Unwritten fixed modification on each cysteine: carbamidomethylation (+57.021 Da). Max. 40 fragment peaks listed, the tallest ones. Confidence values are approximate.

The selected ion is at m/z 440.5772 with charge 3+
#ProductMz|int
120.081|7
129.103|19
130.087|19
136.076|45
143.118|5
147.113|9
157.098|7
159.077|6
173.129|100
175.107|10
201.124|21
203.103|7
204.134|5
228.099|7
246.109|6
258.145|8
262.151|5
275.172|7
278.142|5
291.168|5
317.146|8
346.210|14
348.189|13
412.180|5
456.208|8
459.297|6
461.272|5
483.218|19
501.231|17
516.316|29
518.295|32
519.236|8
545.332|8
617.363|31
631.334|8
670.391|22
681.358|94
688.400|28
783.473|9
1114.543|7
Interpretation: TTSSAAIATGLAQK (confident)
Modifications: none
Precursor mass error: +0.4 ppm
Share of listed intensity explained: 38%
Bonds covered: 8 of 13
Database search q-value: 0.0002
Order taken from the database: S3-I7
Peaks accounted for:
- 129.103: y_1-H2O
- 130.087: y_1-NH3
- 147.113: y_1
- 175.107: a_2
- 203.103: b_2
- 228.099: int(SSA-H2O)
- 246.109: int(SSA)
- 258.145: y_2-NH3
- 275.172: y_2
- 317.146: int(SSAA)
- 346.210: y_3
- 459.297: y_4
- 501.231: b_6-H2O
- 516.316: y_5
- 617.363: y_6
- 670.391: y_7-H2O
- 688.400: y_7
- 783.473: y_8-H2O

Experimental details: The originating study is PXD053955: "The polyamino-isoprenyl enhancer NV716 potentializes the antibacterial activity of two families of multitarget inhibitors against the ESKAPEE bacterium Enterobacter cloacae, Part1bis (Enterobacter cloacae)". Sample source (organism): Enterobacter cloacae. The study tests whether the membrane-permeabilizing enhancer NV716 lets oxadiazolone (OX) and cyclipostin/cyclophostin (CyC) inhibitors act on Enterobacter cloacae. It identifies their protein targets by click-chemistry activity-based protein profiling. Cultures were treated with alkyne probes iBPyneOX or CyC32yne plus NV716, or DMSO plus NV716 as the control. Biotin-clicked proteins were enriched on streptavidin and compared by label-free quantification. Conditions of this sample: strain: ATCC 23355; material: cell lysate; extract: streptavidin enrichment of click-labelled proteins. Digestion enzyme: trypsin. Recorded on Q Exactive Plus. Processing: isotope clusters collapsed and converted to charge 1; other peaks left as measured.